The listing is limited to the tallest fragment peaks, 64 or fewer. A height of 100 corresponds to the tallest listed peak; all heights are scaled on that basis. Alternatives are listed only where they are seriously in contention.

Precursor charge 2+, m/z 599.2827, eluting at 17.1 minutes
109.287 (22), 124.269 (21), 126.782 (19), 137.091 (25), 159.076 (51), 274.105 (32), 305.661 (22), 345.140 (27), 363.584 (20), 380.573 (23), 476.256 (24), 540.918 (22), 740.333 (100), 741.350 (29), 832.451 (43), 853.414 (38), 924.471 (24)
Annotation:
740.333 y(5)
853.414 y(6)
924.471 y(7)
159.076 b(2)
274.105 b(3)
345.140 b(4)
Proposed peptides:
1. TGDALC[+71.0371]YEVR (outside chance, 35%)
Measured neutral mass: 1196.551 Da

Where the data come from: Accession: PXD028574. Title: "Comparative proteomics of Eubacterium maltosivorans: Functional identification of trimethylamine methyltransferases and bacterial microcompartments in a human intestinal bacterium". The sample was sourced from Eubacterium maltosivorans. The sample: material: cells; medium: basal medium with 2.5 g/L peptone and 2.5 g/L yeast extract; treatment: carnitine; dose: 20 mM; time: late exponential phase. Digestion protease: trypsin. These are HCD spectra acquired on Orbitrap Exploris 480.